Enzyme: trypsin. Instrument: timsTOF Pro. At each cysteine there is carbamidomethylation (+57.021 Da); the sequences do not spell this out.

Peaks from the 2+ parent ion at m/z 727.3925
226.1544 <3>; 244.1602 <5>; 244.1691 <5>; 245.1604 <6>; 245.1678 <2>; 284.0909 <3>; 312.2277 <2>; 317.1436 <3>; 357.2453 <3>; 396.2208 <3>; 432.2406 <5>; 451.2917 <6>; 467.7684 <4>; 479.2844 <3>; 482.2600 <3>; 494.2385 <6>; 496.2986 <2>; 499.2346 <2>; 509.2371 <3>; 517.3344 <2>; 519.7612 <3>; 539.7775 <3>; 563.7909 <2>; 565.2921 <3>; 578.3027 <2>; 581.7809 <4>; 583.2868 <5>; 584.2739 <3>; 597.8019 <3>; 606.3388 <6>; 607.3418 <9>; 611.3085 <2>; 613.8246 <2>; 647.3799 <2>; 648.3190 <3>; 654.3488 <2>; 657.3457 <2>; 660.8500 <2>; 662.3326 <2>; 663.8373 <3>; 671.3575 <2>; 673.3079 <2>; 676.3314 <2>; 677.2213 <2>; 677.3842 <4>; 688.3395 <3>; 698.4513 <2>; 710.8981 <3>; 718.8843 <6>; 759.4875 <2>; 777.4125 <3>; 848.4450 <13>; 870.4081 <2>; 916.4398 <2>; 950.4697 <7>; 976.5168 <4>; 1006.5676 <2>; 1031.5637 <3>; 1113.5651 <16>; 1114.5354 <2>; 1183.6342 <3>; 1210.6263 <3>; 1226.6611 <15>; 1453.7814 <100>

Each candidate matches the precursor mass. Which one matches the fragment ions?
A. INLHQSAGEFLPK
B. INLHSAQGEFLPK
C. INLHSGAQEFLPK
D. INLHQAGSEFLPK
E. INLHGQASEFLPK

The answer is D.

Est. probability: 99%
Assignments: p (1453.78), y10 (1113.57), y11 (1226.66), y8 (848.45), b9 (950.47), b5 (606.34), p-17^2 (718.88), y2 (244.17), y9 (976.52), b6 (677.38), b11 (1210.63), y2-18 (226.15), y7 (777.41), y3 (357.25), b12^2 (654.35), y11^2 (613.82), y12-17^2 (662.33)